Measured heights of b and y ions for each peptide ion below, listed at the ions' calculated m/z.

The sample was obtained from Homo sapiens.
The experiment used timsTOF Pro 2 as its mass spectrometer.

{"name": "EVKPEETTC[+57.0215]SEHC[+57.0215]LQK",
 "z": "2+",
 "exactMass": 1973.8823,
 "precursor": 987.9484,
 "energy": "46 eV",
 "mz": [357.213, 388.255, 454.266, 548.286, 583.309, 685.345, 712.351, 813.399, 814.388, 901.420, 914.447, 1061.450, 1074.477, 1161.509, 1162.498, 1263.546, 1290.552, 1392.588, 1618.684],
 "I": [635, 942, 364, 592, 471, 999, 407, 999, 400, 757, 806, 671, 535, 628, 671, 492, 920, 285, 457],
 "label": ["b3", "y3", "b4", "y4", "b5", "y5", "b6", "b7", "y6", "y7", "b8", "y8", "b9", "b10", "y9", "y10", "b11", "y11", "y13"]}

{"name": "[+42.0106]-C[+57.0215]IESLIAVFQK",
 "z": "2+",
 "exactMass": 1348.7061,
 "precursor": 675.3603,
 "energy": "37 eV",
 "mz": [275.171, 422.240, 445.175, 521.308, 532.207, 592.345, 705.429, 758.375, 818.513, 905.545, 1034.588, 1147.672],
 "I": [587, 999, 487, 543, 643, 512, 649, 331, 756, 125, 112, 468],
 "label": ["y2", "y3", "b3", "y4", "b4", "y5", "y6", "b6", "y7", "y8", "y9", "y10"]}

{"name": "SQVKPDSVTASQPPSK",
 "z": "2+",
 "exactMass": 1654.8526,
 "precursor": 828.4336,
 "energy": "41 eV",
 "mz": [428.250, 443.261, 714.378, 1100.558, 1213.606],
 "I": [786, 999, 463, 962, 470],
 "label": ["y4", "b4", "y7", "b11", "y12"]}

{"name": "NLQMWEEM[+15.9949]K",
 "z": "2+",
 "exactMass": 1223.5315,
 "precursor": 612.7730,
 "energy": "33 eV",
 "mz": [294.148, 356.193, 423.191, 487.233, 552.233, 738.313, 869.353, 997.412],
 "I": [545, 797, 215, 313, 509, 999, 619, 944],
 "label": ["y2", "b3", "y3", "b4", "y4", "y5", "y6", "y7"]}

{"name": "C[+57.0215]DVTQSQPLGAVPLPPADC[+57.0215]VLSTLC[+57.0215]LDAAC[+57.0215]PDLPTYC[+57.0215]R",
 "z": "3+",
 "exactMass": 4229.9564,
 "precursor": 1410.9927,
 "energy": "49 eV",
 "mz": [335.150, 476.181, 498.213, 604.240, 691.272, 696.313, 809.397, 819.330, 912.908, 924.424, 1021.477, 1029.467, 1086.488, 1157.526, 1181.508, 1252.545, 1256.594, 1323.582, 1383.124, 1438.609, 1466.731, 1488.192, 1537.726, 1551.693, 1601.756],
 "I": [328, 223, 250, 840, 264, 999, 214, 826, 25, 242, 331, 295, 195, 250, 250, 198, 242, 245, 198, 231, 214, 437, 214, 209, 159],
 "label": ["y2", "b4", "y3", "b5", "b6", "y5", "y6", "b7", "y15++", "y7", "y8", "b9", "b10", "b11", "y9", "y10", "b12", "y11", "y24++", "y12", "b14", "y26++", "y27++", "y13", "y29++"]}

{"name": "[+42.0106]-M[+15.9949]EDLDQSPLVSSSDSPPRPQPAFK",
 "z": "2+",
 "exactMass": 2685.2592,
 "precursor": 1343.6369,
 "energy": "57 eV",
 "mz": [547.207, 662.234, 687.382, 877.324, 1124.621, 1500.744],
 "I": [669, 937, 999, 518, 401, 482],
 "label": ["b4", "b5", "y6", "b7", "y10", "y14"]}

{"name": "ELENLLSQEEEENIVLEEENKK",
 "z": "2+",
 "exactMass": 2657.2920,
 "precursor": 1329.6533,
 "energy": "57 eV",
 "mz": [599.304, 712.388, 776.378, 889.463, 927.478, 988.531, 1056.521, 1185.563, 1215.658, 1344.701],
 "I": [824, 547, 642, 793, 706, 777, 706, 999, 531, 476],
 "label": ["b5", "b6", "y6", "y7", "b8", "y8", "b9", "b10", "y10", "y11"]}

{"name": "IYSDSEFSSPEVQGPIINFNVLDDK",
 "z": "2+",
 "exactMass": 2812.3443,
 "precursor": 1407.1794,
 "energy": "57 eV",
 "mz": [695.288, 929.389, 964.473, 1016.421, 1077.557, 1242.516, 1287.694, 1344.716],
 "I": [330, 999, 669, 770, 752, 550, 752, 174],
 "label": ["b6", "b8", "y8", "b9", "y9", "b11", "y11", "y12"]}

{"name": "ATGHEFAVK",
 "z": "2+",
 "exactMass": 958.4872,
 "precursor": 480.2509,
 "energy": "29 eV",
 "mz": [496.215, 593.329, 643.283, 714.321, 730.388, 787.410, 813.389, 888.457],
 "I": [391, 434, 689, 310, 999, 354, 589, 285],
 "label": ["b5", "y5", "b6", "b7", "y6", "y7", "b8", "y8"]}